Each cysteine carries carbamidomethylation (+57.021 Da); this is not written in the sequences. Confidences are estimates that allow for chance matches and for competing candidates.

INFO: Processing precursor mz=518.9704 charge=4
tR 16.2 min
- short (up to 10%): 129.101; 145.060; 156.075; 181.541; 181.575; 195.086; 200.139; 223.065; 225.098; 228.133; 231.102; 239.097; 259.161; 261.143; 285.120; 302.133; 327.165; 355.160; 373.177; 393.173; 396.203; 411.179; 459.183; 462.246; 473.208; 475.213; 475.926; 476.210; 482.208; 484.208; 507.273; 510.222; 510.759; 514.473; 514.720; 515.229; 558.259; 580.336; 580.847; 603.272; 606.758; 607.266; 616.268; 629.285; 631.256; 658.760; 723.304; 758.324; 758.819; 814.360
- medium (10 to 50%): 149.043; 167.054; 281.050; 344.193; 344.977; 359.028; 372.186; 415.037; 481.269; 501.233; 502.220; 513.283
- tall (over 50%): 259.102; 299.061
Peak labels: 285.120 = y2 | 459.183 = y4 | 476.210 = y9 2+ | 482.208 = b14 3+ | 514.473 = parent-H2O 4+ | 514.720 = parent-NH3 4+ | 558.259 = y5 | 606.758 = y12 2+ | 629.285 = y6 | 631.256 = b6 | 658.760 = b13 2+ | 758.324 = b15 2+ | 758.819 = b15 2+ 13C | 814.360 = y8
Sequence: [Gln->pyro-Glu]-QSGTHHTESSSHGQAVSSHE
Confidence: 0.90
Modifications: cyclisation to pyroglutamate on the N-terminus
Formula: C82H121N29O35
Precursor error: -2.6 ppm
Explained intensity: 12%
Backbone bonds with an ion: 9 of 19
From protein: Filaggrin (FLG, P20930)
Residues: 1328-1347
Neutral mass: 2071.852 Da
Residues whose order the peaks leave open: Q1-H6, T7-E8, H19-E20

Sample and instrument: Organism of origin: Homo sapiens. Sample details: material: tear fluid; extract: endogenous peptides (10 kDa filtrate). Which protease was used? None; the peptides were measured undigested. The mass spectrometer used was Orbitrap Eclipse, with HCD as the fragmentation method.